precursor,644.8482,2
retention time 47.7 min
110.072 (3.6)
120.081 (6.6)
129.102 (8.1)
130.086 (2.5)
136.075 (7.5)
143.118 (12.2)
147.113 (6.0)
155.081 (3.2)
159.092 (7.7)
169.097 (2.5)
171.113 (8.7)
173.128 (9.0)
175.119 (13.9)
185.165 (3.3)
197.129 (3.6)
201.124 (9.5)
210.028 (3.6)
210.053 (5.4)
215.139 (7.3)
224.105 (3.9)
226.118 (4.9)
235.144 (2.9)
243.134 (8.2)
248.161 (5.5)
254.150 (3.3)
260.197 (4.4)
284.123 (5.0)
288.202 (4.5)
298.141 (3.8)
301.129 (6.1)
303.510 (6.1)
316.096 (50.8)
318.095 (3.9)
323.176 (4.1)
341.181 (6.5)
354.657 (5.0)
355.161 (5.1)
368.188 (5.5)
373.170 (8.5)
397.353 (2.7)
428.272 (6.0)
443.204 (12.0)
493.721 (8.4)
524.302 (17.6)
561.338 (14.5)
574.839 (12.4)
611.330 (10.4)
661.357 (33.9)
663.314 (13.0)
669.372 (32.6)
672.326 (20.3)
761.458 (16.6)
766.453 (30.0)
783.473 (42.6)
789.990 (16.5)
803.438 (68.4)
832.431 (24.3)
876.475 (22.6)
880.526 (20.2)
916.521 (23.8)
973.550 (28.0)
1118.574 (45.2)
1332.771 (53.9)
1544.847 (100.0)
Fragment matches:
147.113 → y1
248.161 → y2
524.302 → y4
661.357 → y5
803.438 → y7
916.521 → y8
1118.574 → y10
171.113 → b2
373.170 → b4
129.102 → y1-H2O
130.086 → y1-NH3
355.161 → b4-H2O
143.118 → a2
443.204 → int(AAHY)
110.072 → Imm-H
136.075 → Imm-Y
What it could be: {"GLSDLAAHYLTK": "confident, 99%"}
Monoisotopic mass: 1287.6823 Da
Error: -0.4 ppm
Matched intensity: 28%
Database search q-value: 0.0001
Neutral mass: 1287.682 Da

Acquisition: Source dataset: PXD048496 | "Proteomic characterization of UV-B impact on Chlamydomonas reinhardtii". Origin (species): Chlamydomonas reinhardtii. Sample conditions: material: cells, membrane-enriched pellet; treatment: control (UV-B blocked); time: 16 h; medium: High Salt Medium. Digestion of the proteins employed trypsin. These spectra were measured on Q Exactive HF.